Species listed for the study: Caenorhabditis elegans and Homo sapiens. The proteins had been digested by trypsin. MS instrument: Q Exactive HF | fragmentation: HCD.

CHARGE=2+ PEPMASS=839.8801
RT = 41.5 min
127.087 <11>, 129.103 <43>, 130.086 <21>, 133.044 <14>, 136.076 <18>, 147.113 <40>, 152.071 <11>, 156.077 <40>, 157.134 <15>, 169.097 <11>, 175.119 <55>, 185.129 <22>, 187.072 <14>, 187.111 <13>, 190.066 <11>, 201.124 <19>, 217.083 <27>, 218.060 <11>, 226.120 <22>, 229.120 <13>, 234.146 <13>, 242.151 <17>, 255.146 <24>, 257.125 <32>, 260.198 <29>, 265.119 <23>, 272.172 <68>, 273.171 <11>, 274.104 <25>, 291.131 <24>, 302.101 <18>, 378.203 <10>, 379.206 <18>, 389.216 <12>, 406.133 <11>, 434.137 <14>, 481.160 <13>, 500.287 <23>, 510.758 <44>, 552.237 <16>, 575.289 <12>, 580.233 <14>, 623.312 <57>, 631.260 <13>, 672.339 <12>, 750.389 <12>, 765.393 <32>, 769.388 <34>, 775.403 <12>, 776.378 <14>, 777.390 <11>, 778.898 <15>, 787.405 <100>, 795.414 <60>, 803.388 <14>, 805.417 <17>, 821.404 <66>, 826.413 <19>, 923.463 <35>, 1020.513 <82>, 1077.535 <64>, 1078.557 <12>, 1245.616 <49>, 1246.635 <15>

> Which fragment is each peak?
147.11: y1+; 389.22: y4+; 672.34: y7+; 769.39: y8+; 826.41: y9+; 923.46: y10+; 1020.51: y11+; 510.76: y11++; 1077.54: y12+; 1245.62: y14+; 623.31: y14++; 217.08: b2+; 274.10: b3+; 434.14: b4+; 129.10: y1-H2O+; 130.09: y1-NH3+; 226.12: int PAG; 133.04: immonium C(cam)

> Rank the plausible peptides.
1. SEGC[+57.0215]PAGPPGPPGEGGQK: 99%

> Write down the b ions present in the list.
b2, b3 and b4.